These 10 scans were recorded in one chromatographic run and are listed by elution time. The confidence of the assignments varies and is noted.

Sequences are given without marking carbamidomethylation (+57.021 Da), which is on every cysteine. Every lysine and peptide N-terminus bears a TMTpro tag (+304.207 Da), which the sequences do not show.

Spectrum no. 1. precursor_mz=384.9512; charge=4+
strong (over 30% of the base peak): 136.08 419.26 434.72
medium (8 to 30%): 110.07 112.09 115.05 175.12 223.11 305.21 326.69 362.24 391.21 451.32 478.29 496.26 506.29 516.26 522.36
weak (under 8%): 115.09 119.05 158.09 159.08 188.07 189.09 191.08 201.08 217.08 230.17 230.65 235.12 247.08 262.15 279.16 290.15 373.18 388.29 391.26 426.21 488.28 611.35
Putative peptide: GGSYSERPHSR
Confidence in the match: 0.99
Precursor mass error: -0.6 ppm | Intensity explained: 78% | Precursor neutral mass: 1535.776 Da
Annotation: 110.07 -> H immonium, 112.09 -> R-17 immonium, 136.08 -> Y immonium, 158.09 -> y1-17, 175.12 -> y1, 189.09 -> int(SE-28), 217.08 -> int(SE), 235.12 -> int(PH), 262.15 -> y2, 290.15 -> y7^3, 305.21 -> cleaved tag, 326.69 -> y5^2, 362.24 -> b1, 373.18 -> int(SER), 391.21 -> y6^2, 391.26 -> a2, 419.26 -> b2, 426.21 -> y7-17^2, 434.72 -> y7^2, 478.29 -> a3, 488.28 -> b3-18, 496.26 -> y4, 506.29 -> b3, 516.26 -> y8^2

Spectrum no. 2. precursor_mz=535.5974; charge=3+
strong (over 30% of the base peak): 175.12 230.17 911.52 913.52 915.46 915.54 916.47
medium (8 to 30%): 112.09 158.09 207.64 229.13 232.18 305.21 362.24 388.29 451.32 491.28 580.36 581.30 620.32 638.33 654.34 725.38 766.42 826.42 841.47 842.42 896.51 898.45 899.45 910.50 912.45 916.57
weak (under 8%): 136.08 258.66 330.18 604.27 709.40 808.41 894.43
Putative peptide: HGQSTWNEEGR
Confidence in the match: 0.60
Precursor neutral mass: 1603.770 Da
Annotation: 112.09 -> R-17 immonium, 158.09 -> y1-17, 175.12 -> y1, 305.21 -> cleaved tag, 604.27 -> y5

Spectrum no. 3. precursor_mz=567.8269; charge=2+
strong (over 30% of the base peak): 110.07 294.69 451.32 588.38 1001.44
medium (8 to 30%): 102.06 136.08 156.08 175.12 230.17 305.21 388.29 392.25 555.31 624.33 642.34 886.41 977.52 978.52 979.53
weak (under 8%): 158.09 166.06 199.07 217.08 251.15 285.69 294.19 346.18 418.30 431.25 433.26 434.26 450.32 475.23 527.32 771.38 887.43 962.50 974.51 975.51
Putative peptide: LIEENGR
Confidence in the match: 0.60
Not ruled out: LIEGQDR, probability 0.30
Another sequence also explains some of the peaks.
Precursor neutral mass: 1133.639 Da
Annotation, taking the likeliest candidate: 102.06 -> E immonium, 158.09 -> y1-17, 175.12 -> y1, 305.21 -> cleaved tag, 346.18 -> y3, 418.30 -> b1, 475.23 -> y4
Another precursor seems to contribute: SYSEDDIHK (3+, m/z 567.97): 451.32 -> y1, 555.31 -> b2, 588.38 -> y2, 642.34 -> b3, 771.38 -> b4, 886.41 -> b5, 1001.44 -> b6

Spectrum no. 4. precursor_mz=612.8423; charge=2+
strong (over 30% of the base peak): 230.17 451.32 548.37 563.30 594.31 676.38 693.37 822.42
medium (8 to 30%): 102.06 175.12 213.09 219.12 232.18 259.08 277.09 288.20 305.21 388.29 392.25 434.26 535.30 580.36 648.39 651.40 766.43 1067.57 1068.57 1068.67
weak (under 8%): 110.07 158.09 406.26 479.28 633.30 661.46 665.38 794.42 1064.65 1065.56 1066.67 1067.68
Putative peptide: SSSLEEIR
Confidence in the match: 0.90
Precursor mass error: +1.5 ppm | Intensity explained: 15% | Precursor neutral mass: 1223.670 Da
Annotation: 102.06 -> E immonium, 158.09 -> y1-17, 175.12 -> y1, 288.20 -> y2, 305.21 -> cleaved tag, 392.25 -> b1, 479.28 -> b2
Another precursor seems to contribute: SSDVEM(ox)VDAEK (3+, m/z 611.98): 451.32 -> y1, 580.36 -> y2, 594.31 -> b3, 651.40 -> y3, 693.37 -> b4, 766.43 -> y4, 822.42 -> b5

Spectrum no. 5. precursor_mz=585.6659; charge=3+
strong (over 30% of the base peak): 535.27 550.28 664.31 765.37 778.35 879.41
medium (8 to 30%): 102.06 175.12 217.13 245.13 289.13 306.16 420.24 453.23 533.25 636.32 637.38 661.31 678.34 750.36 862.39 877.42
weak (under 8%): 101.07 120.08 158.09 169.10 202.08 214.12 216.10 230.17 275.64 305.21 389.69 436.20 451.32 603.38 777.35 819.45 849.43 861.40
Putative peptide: IGGASEAEVGEK
Confidence in the match: 0.90
Precursor mass error: +2.9 ppm | Intensity explained: 7% | Precursor neutral mass: 1753.976 Da
Annotation: 102.06 -> E immonium, 305.21 -> cleaved tag, 451.32 -> y1, 603.38 -> b4, 637.38 -> y3, 819.45 -> b6

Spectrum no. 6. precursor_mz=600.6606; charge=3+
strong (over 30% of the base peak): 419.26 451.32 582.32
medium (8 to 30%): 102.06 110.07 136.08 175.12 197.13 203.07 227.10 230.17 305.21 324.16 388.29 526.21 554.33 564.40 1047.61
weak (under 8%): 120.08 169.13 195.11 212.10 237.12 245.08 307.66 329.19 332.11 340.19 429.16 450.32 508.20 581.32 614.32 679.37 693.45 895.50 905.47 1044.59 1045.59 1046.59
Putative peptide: NYPPESDEIK
Confidence in the match: 0.99
Precursor mass error: +0.1 ppm | Intensity explained: 75% | Precursor neutral mass: 1798.960 Da
Annotation: 102.06 -> E immonium, 136.08 -> Y immonium, 195.11 -> int(PP), 203.07 -> int(SD), 227.10 -> int(PE), 245.08 -> int(DE), 305.21 -> cleaved tag, 324.16 -> int(PPE), 332.11 -> int(ESD), 419.26 -> b1, 429.16 -> int(PESD), 451.32 -> y1, 526.21 -> int(PPESD), 554.33 -> a2, 564.40 -> y2, 582.32 -> b2, 679.37 -> b3, 693.45 -> y3, 895.50 -> y5, 905.47 -> b5

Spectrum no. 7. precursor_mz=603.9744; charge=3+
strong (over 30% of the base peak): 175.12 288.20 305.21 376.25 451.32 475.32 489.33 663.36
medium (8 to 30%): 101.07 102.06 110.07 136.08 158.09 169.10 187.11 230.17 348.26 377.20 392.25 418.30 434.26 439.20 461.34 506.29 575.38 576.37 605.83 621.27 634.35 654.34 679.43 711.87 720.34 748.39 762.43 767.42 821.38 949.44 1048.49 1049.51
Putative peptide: SNQNIQTVEDMAR
Confidence in the match: 0.99
Precursor mass error: +0.1 ppm | Intensity explained: 30% | Precursor neutral mass: 1808.901 Da
Annotation: 101.07 -> Q immonium, 102.06 -> E immonium, 158.09 -> y1-17, 175.12 -> y1, 305.21 -> cleaved tag, 377.20 -> y3, 392.25 -> b1, 506.29 -> b2, 621.27 -> y5, 634.35 -> b3, 720.34 -> y6, 748.39 -> b4, 821.38 -> y7, 949.44 -> y8

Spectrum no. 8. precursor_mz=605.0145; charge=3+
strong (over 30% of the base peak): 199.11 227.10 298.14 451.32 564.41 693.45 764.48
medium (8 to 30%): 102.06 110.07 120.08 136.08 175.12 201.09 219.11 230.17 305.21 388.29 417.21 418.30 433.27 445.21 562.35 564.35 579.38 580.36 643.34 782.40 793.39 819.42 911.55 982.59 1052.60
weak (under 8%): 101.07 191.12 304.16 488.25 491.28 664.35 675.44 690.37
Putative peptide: ETEETNLLQK
Confidence in the match: 0.90
Precursor mass error: +5.0 ppm | Intensity explained: 22% | Precursor neutral mass: 1812.022 Da
Annotation: 101.07 -> Q immonium, 102.06 -> E immonium, 305.21 -> cleaved tag, 451.32 -> y1, 562.35 -> y2-17, 579.38 -> y2, 664.35 -> b3, 675.44 -> y3-17, 793.39 -> b4

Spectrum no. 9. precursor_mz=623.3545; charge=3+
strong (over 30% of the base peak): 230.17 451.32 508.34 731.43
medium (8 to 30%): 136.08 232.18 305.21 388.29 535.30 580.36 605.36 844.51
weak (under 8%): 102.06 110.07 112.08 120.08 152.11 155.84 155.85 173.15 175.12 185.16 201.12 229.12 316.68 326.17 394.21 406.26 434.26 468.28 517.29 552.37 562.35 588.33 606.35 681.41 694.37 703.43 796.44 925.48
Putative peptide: ETPVLVEDTEK
Confidence in the match: 0.99
Precursor mass error: -1.0 ppm | Intensity explained: 42% | Precursor neutral mass: 1867.042 Da
Annotation: 102.06 -> E immonium, 305.21 -> cleaved tag, 406.26 -> a1, 434.26 -> b1, 451.32 -> y1, 517.29 -> b2-18, 535.30 -> b2, 562.35 -> y2-18, 580.36 -> y2, 681.41 -> y3, 703.43 -> a4, 731.43 -> b4, 796.44 -> y4, 844.51 -> b5, 925.48 -> y5

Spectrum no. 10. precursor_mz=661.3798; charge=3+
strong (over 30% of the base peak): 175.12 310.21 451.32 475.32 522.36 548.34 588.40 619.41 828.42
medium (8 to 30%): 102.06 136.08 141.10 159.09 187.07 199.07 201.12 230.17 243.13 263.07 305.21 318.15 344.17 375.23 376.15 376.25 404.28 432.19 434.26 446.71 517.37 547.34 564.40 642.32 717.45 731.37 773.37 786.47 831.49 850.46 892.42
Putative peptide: VIAENLSEEEIK
Confidence in the match: 0.99
Precursor mass error: -2.7 ppm | Intensity explained: 28% | Precursor neutral mass: 1981.118 Da
Annotation: 102.06 -> E immonium, 305.21 -> cleaved tag, 404.28 -> b1, 451.32 -> y1, 517.37 -> b2, 564.40 -> y2, 588.40 -> b3, 717.45 -> b4, 831.49 -> b5

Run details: Derived from Arabidopsis thaliana. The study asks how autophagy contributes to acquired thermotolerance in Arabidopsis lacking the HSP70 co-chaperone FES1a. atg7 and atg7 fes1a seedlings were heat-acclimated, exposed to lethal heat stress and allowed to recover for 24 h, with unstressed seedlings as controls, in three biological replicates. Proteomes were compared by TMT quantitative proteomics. Protease: trypsin. Which instrument and fragmentation? Q Exactive HF and HCD.